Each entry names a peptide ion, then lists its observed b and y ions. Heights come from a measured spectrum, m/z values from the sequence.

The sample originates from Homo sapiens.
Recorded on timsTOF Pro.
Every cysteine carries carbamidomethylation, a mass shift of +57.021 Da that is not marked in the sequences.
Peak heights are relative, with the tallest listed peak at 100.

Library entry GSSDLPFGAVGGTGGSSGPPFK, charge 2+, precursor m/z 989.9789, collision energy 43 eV
557.257 78 b6
632.340 69 y6
719.372 94 y7
833.415 72 y9
931.452 40 b10
991.484 100 y11
1146.543 88 b13
1260.585 54 b15

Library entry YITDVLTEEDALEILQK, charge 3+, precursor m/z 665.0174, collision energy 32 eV
388.255 54 y3
501.340 64 y4
592.298 85 b5
630.382 61 y5
644.835 85 y11(2+)
705.382 52 b6
743.466 84 y6
806.429 51 b7
814.503 100 y7
929.530 71 y8
935.472 66 b8
1058.573 7 y9
1179.542 64 b10
1187.615 41 y10
1288.663 15 y11

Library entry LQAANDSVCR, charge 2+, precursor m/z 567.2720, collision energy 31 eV
335.150 62 y2
613.294 59 b6
636.277 74 y5
700.326 73 b7
750.320 90 y6
821.357 100 y7
892.394 92 y8
1020.453 54 y9

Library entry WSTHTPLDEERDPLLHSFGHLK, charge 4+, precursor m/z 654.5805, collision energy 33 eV
454.277 49 y4
469.764 62 y8(2+)
512.225 53 b4
574.832 47 y10(2+)
601.346 52 y5
613.273 5 b5
676.815 56 b11(2+)
688.378 100 y6
734.329 65 b12(2+)
782.855 48 b13(2+)
823.410 28 b7
825.437 49 y7
839.397 52 b14(2+)
895.939 41 b15(2+)
896.952 49 y15(2+)
938.521 36 y8
953.495 83 y16(2+)
1002.021 54 y17(2+)
1007.984 57 b17(2+)
1052.545 50 y18(2+)

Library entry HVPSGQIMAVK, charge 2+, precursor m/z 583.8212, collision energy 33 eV
421.219 100 b4
448.259 48 y4
561.343 83 y5
606.299 65 b6
719.383 54 b7
833.455 38 y8
921.461 65 b9
930.508 71 y9